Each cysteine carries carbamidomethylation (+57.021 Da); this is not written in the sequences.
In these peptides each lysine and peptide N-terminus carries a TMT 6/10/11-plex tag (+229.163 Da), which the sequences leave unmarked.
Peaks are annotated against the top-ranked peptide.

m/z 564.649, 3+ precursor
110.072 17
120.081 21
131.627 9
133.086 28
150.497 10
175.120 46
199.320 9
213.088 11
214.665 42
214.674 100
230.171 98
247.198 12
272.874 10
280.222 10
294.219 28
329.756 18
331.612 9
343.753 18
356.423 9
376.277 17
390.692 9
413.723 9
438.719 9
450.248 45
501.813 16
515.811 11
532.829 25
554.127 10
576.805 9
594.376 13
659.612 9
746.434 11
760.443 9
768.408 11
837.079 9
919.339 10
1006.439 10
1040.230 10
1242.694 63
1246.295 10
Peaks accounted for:
m/z 175.120: y1
m/z 450.248: y3
m/z 1006.439: y8
m/z 294.219: b1²⁺
m/z 343.753: b2²⁺
m/z 515.811: b5²⁺
m/z 1242.694: b7
m/z 120.081: immonium F
m/z 230.171: whole tag
Call: KVPCSPDFQR, confident
Modified residues: only the fixed ones; Share of listed intensity explained: 41%; Species: Homo sapiens; Residues the ladder does not order: P3-S5, P6-D7, F8-Q9

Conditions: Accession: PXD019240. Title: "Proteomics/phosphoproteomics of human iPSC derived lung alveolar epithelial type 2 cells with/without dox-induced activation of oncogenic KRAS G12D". Species: Homo sapiens. Conditions of this sample: strain: iPSC line with NKX2-1 GFP and SFTPC tdTomato reporters; material: iPSC-derived alveolar epithelial type 2 cells; genotype: doxycycline-inducible KRAS G12D in AAVS1; extract: whole proteome; tmt mix: doxycycline vs vehicle. The protease here was trypsin. Analysis was carried out on Q Exactive HF-X. The peak lists were processed by MaxQuant, which moves fragments of known charge to their 1+ m/z.